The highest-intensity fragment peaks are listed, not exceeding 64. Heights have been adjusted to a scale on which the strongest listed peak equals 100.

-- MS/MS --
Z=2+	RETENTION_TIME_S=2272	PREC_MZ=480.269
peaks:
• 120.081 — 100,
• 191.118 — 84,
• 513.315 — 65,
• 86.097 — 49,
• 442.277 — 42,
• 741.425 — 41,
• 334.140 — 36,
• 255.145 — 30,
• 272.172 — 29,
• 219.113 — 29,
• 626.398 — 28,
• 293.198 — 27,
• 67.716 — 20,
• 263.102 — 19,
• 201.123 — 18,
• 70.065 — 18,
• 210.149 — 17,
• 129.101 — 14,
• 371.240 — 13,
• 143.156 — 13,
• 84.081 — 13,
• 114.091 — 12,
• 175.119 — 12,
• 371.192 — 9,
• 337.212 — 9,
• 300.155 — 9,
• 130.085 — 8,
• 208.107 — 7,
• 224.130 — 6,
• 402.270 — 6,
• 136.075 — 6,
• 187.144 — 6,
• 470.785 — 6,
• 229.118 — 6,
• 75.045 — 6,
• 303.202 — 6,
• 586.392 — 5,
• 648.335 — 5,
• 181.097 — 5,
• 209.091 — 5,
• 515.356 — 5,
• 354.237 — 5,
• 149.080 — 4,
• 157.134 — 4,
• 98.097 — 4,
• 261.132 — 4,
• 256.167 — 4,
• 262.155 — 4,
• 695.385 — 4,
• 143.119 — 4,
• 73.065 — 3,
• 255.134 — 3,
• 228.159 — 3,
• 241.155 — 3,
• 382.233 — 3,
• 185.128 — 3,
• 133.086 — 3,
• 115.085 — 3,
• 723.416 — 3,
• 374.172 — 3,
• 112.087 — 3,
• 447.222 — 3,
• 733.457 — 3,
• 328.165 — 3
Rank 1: AFDLAAVPR - secure, 99%
Modified residues: none | Formula: C44H70N12O12 | Calculated mass: 958.5236 Da | Protein match: Coatomer subunit gamma (LOC112278407, A9TP01) | Position in protein: 581-589 | Measured neutral mass: 958.523 Da
Annotation:
70.065 P immonium
86.097 L/I immonium
112.087 R-NH3 immonium
120.081 F immonium
157.134 int(LA-CO)
175.119 y1
185.128 int(LA)
191.118 a2
201.123 int(DL-CO)
219.113 b2
229.118 int(DL)
255.145 y2-NH3
256.167 int(LAA)
263.102 int(FD)
272.172 y2
300.155 int(DLA)
334.140 b3
371.192 int(DLAA)
371.240 y3
442.277 y4
447.222 b4
513.315 y5
626.398 y6
723.416 y7-H2O
741.425 y7

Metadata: For digestion, trypsin was used. Which instrument? Q Exactive.